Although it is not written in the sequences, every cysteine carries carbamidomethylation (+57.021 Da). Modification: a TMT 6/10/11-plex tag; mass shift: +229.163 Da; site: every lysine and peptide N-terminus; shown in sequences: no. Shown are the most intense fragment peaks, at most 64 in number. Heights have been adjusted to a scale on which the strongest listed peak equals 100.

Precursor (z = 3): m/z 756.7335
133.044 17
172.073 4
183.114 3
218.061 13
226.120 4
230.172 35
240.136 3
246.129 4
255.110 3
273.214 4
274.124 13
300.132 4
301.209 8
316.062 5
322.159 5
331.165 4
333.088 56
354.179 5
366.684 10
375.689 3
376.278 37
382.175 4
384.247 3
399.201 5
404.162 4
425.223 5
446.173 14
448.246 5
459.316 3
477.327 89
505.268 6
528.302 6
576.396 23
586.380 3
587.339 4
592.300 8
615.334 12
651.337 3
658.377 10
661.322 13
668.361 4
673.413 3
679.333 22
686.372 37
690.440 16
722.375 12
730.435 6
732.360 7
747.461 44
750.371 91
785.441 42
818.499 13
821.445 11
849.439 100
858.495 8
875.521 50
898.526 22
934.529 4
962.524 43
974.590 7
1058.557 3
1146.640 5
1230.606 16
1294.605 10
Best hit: AM(+15.99)GSSAVLCGDVGAGNVTK
Reliability: firm
Modifications: oxidation on M2; Calculated mass: 2267.1655 Da; Error: +5.8 ppm; Share of listed intensity explained: 92%; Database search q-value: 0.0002; Residues whose order the peaks leave open: G10-D11
Marked peaks: 133.04: imm C(cam) | 172.07: internal GN | 218.06: internal CG | 230.17: whole tag | 246.13: internal LC-CO | 273.21: a1 | 274.12: internal LC | 300.13: internal GAGN | 301.21: b1 | 333.09: internal CGD | 376.28: y1 | 384.25: b2-CH4SO | 446.17: internal LCGD | 448.25: b2 | 459.32: y2-H2O | 477.33: y2 | 505.27: b3 | 528.30: b4-CH4SO | 576.40: y3 | 592.30: b4 | 615.33: b5-CH4SO | 651.34: a5 | 661.32: b5-H2O | 673.41: y4-NH3 | 679.33: b5 | 686.37: b6-CH4SO | 690.44: y4 | 722.38: a6 | 730.44: y5-NH3 | 732.36: b6-H2O | 747.46: y5 | 750.37: b6 | 785.44: b7-CH4SO | 818.50: y6 | 821.45: a7 | 849.44: b7 | 858.50: y7-NH3 | 875.52: y7 | 898.53: b8-CH4SO | 934.53: a8 | 962.52: b8 | 974.59: y8 | 1058.56: b9-CH4SO | 1146.64: y10 | 1230.61: b11-CH4SO | 1294.61: b11

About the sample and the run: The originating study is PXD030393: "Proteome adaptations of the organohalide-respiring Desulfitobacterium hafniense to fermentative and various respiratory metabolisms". The origin of the sample is Desulfitobacterium hafniense DCB-2. Enzymatic digestion was performed using trypsin. The spectra come from Orbitrap Fusion Lumos, and fragmentation was by HCD.